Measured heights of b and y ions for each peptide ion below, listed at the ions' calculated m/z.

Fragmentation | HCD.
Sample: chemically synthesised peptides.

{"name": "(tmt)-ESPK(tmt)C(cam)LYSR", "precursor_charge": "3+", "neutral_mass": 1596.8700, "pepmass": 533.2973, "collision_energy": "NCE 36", "mzs": [1152.6396, 712.3864, 668.8704, 620.3395, 587.3387, 576.8235, 538.2984, 530.7967, 528.2971, 450.7814, 446.2448, 425.2143, 359.2128, 262.1510, 175.1190], "intensities": [3, 77, 73, 90, 100, 46, 10, 77, 8, 76, 32, 12, 38, 11, 100], "annotation": ["y7+", "b8++", "b7++", "y8++", "b6++", "y7++", "y4+", "b5++", "y6++", "b4++", "b2+", "y3+", "b1+", "y2+", "y1+"]}

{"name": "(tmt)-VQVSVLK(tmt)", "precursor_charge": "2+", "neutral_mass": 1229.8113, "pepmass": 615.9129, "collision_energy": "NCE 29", "mzs": [902.5872, 855.5501, 774.5287, 742.4661, 675.4603, 643.3976, 588.4282, 556.3656, 489.3598, 457.2972, 376.2757, 329.2386], "intensities": [66, 23, 31, 22, 70, 22, 18, 52, 39, 48, 45, 100], "annotation": ["y6+", "b6+", "y5+", "b5+", "y4+", "b4+", "y3+", "b3+", "y2+", "b2+", "y1+", "b1+"]}

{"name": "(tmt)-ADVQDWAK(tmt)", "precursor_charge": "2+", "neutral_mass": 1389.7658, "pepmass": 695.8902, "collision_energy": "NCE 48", "mzs": [944.4675, 876.4777, 758.3882, 748.4191, 643.3613, 633.3922, 515.3027, 447.3128, 416.2343, 376.2757, 301.2073], "intensities": [2, 1, 30, 2, 10, 11, 13, 16, 100, 23, 19], "annotation": ["b6+", "y5+", "b5+", "y4+", "b4+", "y3+", "b3+", "y2+", "b2+", "y1+", "b1+"]}

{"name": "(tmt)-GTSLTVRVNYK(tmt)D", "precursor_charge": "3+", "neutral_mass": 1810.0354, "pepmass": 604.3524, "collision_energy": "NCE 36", "mzs": [867.4774, 788.4716, 768.4089, 762.9328, 712.4089, 689.4031, 654.3660, 588.3555, 579.3456, 561.8271, 491.3027, 475.2714, 472.7899, 388.2393, 287.1917], "intensities": [60, 40, 70, 30, 10, 100, 60, 90, 20, 20, 50, 50, 50, 20, 20], "annotation": ["y5+", "b6+", "y4+", "y11++", "y10++", "b5+", "y3+", "b4+", "b9++", "y7++", "y2+", "b3+", "b7++", "b2+", "b1+"]}

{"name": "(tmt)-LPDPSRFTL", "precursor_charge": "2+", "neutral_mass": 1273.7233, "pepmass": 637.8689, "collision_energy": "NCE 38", "mzs": [932.4836, 835.4308, 739.4188, 720.4039, 555.3340, 536.3191, 448.2636, 440.3070, 343.2543, 233.1496], "intensities": [17, 1, 2, 100, 83, 1, 5, 1, 47, 3], "annotation": ["y8+", "y7+", "b5+", "y6+", "b3+", "y4+", "b6++", "b2+", "b1+", "y2+"]}

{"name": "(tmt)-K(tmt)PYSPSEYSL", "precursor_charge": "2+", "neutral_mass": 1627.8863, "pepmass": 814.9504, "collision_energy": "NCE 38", "mzs": [1247.7036, 1118.6610, 1042.4728, 934.5762, 847.5442, 782.3567, 749.4031, 705.8871, 695.3246, 684.4809, 624.3555, 587.4281, 559.8342, 516.3181, 382.1973, 219.1339, 132.1019], "intensities": [8, 3, 4, 10, 7, 1, 13, 27, 6, 2, 100, 51, 33, 2, 2, 14, 3], "annotation": ["b7+", "b6+", "y9+", "b4+", "b3+", "y7+", "b9++", "b8++", "y6+", "b2+", "b7++", "b1+", "b6++", "b5++", "y3+", "y2+", "y1+"]}

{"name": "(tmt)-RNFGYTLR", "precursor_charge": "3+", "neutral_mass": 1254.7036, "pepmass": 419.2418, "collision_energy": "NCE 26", "mzs": [968.5151, 870.4468, 756.4039, 609.3355, 552.3140, 541.3032, 484.7612, 434.2374, 389.2507, 352.7057, 324.1950, 288.2030, 276.6606, 250.6608, 193.6393, 175.1190], "intensities": [10, 10, 22, 71, 56, 82, 100, 32, 67, 12, 9, 16, 9, 31, 26, 97], "annotation": ["b6+", "y7+", "y6+", "y5+", "y4+", "b7++", "b6++", "b5++", "y3+", "b4++", "b3++", "y2+", "y4++", "b2++", "b1++", "y1+"]}

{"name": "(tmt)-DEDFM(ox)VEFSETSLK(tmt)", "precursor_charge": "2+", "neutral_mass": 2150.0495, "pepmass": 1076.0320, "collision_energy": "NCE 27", "mzs": [1575.6722, 1562.7974, 1474.6245, 1345.5819, 1268.6936, 1258.5499, 1169.6251, 1111.4816, 1040.5825, 982.4389, 893.5141, 883.3705, 806.4821, 736.3351, 677.4395, 589.2667, 576.3918, 489.3598, 474.2397, 376.2757, 345.1971], "intensities": [2, 11, 4, 3, 11, 8, 22, 20, 35, 18, 26, 18, 10, 19, 28, 100, 19, 18, 21, 56, 26], "annotation": ["b11+", "y11+", "b10+", "b9+", "y9+", "b8+", "y8+", "b7+", "y7+", "b6+", "y6+", "b5+", "y5+", "b4+", "y4+", "b3+", "y3+", "y2+", "b2+", "y1+", "b1+"]}

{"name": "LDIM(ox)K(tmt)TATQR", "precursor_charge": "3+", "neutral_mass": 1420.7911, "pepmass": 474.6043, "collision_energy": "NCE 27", "mzs": [654.8608, 624.3470, 597.3473, 576.3100, 540.8053, 509.7939, 489.2378, 475.2623, 474.2753, 467.2876, 423.7515, 404.2252, 342.2024, 303.1775, 229.1183, 175.1190], "intensities": [67, 1, 70, 46, 100, 6, 5, 97, 11, 90, 17, 36, 10, 4, 28, 7], "annotation": ["y9++", "b9++", "y8++", "y5+", "y7++", "b7++", "b4+", "y4+", "b6++", "y6++", "b5++", "y3+", "b3+", "y2+", "b2+", "y1+"]}

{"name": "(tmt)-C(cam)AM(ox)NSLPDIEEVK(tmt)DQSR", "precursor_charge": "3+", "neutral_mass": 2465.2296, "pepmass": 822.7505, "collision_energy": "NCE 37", "mzs": [1544.8118, 1447.7590, 1332.7321, 1219.6479, 1134.5121, 1090.6053, 1039.0253, 961.5628, 929.9890, 922.4324, 872.9676, 862.4944, 829.4515, 809.3483, 772.9095, 724.3831, 722.3163, 666.8697, 610.3276, 608.2734, 545.8063, 505.2365, 481.2850, 461.2380, 431.7508, 390.2096, 262.1510, 175.1190], "intensities": [39, 5, 11, 12, 5, 11, 4, 7, 7, 11, 5, 9, 11, 18, 48, 4, 7, 82, 5, 11, 18, 11, 16, 29, 2, 100, 7, 32], "annotation": ["y11+", "y10+", "y9+", "y8+", "b8+", "y7+", "y16++", "y6+", "y14++", "b6+", "y13++", "y5+", "y12++", "b5+", "y11++", "y10++", "b4+", "y9++", "y8++", "b3+", "y7++", "y4+", "y6++", "b2+", "y5++", "y3+", "y2+", "y1+"]}

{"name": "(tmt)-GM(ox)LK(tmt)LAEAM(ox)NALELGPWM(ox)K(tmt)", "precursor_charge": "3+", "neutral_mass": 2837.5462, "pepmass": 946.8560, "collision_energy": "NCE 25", "mzs": [1105.5913, 1017.0624, 988.5517, 976.5488, 932.0096, 867.4883, 863.4647, 810.9463, 806.4432], "intensities": [25, 50, 100, 25, 75, 50, 100, 50, 50], "annotation": ["y7+", "b15++", "b14++", "y6+", "b13++", "b12++", "y5+", "b11++", "y4+"]}

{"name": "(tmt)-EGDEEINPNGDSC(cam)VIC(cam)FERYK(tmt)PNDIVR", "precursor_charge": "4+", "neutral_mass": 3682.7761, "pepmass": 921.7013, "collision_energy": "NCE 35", "mzs": [1391.6837, 1334.6622, 1286.1359, 1229.1145, 1200.6038, 1170.5621, 1143.0902, 1099.5742, 1019.5589, 1016.4734, 970.0247, 913.4827, 902.4305, 890.1106, 833.4673, 789.3464, 762.3959, 713.3940, 695.4119, 660.3038, 617.3613, 616.3413, 531.2612, 416.2343, 387.2714, 359.2128, 175.1190], "intensities": [6, 43, 15, 33, 9, 4, 34, 9, 12, 47, 15, 15, 34, 19, 3, 100, 12, 5, 6, 25, 2, 3, 21, 2, 24, 5, 17], "annotation": ["y21++", "y20++", "y19++", "y18++", "y17++", "b26+++", "y16++", "y15++", "y14++", "b7+", "y13++", "y12++", "b6+", "y20+++", "y11++", "b5+", "y16+++", "y6+", "y9++", "b4+", "y8++", "y5+", "b3+", "b2+", "y3+", "b1+", "y1+"]}

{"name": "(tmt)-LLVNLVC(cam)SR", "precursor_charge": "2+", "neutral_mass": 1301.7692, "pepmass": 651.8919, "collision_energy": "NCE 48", "mzs": [960.5295, 881.6022, 847.4454, 782.5338, 748.3770, 669.4497, 634.3341, 555.4067, 521.2501, 456.3383, 422.1816, 343.2543, 262.1510, 175.1190], "intensities": [11, 2, 10, 17, 10, 89, 7, 50, 9, 84, 14, 100, 23, 55], "annotation": ["y8+", "b6+", "y7+", "b5+", "y6+", "b4+", "y5+", "b3+", "y4+", "b2+", "y3+", "b1+", "y2+", "y1+"]}

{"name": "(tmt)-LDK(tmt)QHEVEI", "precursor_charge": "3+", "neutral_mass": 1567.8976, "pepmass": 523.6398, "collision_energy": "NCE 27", "mzs": [719.4088, 654.8875, 605.3532, 540.8319, 472.3025, 458.2812, 360.2129, 261.1445, 132.1019], "intensities": [37, 77, 100, 60, 30, 7, 10, 13, 7], "annotation": ["b8++", "b7++", "b6++", "b5++", "b4++", "b2+", "y3+", "y2+", "y1+"]}